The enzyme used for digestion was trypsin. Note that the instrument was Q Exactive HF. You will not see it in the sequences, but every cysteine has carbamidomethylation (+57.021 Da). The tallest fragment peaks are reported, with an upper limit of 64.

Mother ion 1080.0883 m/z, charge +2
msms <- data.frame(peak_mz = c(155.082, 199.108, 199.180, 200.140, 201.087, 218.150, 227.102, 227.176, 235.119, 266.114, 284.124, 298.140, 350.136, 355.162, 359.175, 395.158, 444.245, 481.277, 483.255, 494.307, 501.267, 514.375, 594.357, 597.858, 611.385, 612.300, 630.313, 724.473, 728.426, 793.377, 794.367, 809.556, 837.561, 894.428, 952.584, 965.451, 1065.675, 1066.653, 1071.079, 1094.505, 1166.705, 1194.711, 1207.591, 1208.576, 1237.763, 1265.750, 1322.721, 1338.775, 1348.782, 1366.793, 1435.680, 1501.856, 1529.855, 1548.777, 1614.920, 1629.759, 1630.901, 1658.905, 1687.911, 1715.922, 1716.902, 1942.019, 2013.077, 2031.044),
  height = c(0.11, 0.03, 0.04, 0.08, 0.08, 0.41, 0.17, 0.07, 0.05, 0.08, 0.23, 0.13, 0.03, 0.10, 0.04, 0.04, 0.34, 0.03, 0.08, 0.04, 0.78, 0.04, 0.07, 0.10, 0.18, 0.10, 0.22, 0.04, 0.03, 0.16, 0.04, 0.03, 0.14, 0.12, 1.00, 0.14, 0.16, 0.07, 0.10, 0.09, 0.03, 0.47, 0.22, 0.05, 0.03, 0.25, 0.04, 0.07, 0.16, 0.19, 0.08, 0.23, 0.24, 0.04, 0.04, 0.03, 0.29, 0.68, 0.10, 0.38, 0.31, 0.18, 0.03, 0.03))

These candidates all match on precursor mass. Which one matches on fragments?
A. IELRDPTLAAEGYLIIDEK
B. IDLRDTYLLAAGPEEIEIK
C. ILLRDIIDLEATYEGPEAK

Candidate C.

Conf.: 99%
Peak assignments:
218.150 y2
444.245 y4
501.267 y5
630.313 y6
793.377 y7
894.428 y8
965.451 y9
1094.505 y10
1207.591 y11
1435.680 y13
1548.777 y14
227.176 b2
611.385 b5
724.473 b6
837.561 b7
952.584 b8
1065.675 b9
1194.711 b10
597.858 b10++
1265.750 b11
1366.793 b12
1529.855 b13
1658.905 b14
1715.922 b15
1942.019 b17
2013.077 b18
200.140 y2-H2O
483.255 y5-H2O
612.300 y6-H2O
594.357 b5-NH3
1348.782 b12-H2O
199.180 a2
809.556 a7
1501.856 a13
1630.901 a14
1071.079 parent-H2O++
155.082 internal GP
199.108 internal PE-CO
201.087 internal EA
227.102 internal PE
266.114 internal EGP-H2O
284.124 internal EGP
298.140 internal PEA
350.136 internal YEG
355.162 internal GPEA